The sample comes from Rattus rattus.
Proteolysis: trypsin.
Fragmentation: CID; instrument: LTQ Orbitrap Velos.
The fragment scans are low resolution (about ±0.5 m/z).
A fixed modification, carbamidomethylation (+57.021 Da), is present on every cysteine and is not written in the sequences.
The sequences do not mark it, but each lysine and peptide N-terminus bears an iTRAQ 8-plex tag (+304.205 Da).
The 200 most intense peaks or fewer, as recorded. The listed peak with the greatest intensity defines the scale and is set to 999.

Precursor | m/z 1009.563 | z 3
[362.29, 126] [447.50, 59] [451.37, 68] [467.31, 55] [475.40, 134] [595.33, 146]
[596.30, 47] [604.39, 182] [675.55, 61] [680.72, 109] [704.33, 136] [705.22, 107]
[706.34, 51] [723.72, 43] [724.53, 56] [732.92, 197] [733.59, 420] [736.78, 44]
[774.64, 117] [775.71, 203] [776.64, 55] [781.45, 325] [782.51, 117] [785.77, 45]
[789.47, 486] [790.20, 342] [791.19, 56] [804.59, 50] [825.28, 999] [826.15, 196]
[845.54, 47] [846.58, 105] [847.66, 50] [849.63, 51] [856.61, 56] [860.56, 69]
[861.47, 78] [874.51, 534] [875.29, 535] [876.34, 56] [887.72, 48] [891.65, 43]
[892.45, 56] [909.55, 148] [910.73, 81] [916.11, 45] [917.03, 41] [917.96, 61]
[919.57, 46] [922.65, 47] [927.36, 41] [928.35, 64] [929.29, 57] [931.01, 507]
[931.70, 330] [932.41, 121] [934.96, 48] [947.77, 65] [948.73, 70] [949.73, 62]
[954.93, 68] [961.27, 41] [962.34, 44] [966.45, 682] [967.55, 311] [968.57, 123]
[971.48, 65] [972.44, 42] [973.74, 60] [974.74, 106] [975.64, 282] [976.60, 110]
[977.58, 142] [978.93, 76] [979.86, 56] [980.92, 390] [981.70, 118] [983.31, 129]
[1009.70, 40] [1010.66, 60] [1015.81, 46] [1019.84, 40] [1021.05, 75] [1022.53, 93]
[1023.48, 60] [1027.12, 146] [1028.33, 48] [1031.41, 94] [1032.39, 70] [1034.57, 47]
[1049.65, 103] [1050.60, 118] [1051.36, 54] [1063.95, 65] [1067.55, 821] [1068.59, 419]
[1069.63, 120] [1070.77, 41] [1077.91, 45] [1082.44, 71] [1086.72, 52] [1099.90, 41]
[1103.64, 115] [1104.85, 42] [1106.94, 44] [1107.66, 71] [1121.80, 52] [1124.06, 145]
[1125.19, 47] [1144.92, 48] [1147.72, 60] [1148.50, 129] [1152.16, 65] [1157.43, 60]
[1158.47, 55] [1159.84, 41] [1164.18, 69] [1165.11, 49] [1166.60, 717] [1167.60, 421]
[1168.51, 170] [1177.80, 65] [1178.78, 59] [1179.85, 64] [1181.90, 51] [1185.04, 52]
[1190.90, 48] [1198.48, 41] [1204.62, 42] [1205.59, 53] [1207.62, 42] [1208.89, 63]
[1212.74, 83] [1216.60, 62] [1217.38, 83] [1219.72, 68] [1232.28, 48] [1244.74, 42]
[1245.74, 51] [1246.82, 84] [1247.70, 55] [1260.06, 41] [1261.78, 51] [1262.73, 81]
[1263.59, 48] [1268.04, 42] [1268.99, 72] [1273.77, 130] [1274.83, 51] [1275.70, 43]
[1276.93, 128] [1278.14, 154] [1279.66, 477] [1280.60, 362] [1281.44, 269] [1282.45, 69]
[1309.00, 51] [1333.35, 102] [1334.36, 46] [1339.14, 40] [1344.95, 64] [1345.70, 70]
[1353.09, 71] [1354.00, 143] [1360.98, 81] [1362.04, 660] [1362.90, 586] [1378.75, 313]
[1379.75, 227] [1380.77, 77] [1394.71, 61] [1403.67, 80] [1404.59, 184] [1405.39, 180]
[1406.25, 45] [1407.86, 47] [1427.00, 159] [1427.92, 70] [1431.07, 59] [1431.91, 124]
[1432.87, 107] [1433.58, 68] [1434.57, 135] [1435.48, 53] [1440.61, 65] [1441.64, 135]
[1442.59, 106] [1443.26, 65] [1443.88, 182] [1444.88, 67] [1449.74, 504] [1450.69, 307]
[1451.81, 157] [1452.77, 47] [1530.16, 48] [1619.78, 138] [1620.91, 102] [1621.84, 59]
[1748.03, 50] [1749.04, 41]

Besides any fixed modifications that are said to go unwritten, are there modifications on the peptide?
Nope.

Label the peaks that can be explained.
  467.31 y3
  595.33 y4
  781.45 y6
  909.55 y7
  966.45 y8
  1067.55 y9
  1166.60 y10
  1279.66 y11
  1378.75 y12
  1449.74 y13
  1619.78 y15
  1147.72 y18++
  1276.93 y20++
  1333.35 y21++
  362.29 b1
  475.40 b2
  604.39 b3
  846.58 b5
  975.64 b6
  1407.86 b7
  732.92 b8++
  789.47 b9++
  825.28 b10++
  1748.03 b11
  874.51 b11++
  931.01 b12++
  980.92 b13++
  1031.41 b14++
  1124.06 b16++
  1362.04 b20++
  1427.00 b21++
  596.30 y4 iso1
  782.51 y6 iso1
  847.66 b5 iso1
  910.73 y7 iso1
  967.55 y8 iso1
  976.60 b6 iso1
  1068.59 y9 iso1
  1167.60 y10 iso1
  1280.60 y11 iso1
  1379.75 y12 iso1
  1450.69 y13 iso1
  1620.91 y15 iso1
  1749.04 b11 iso1

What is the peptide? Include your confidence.
GIEELEKGIAVIVTGQGEQYER
Probability: 90%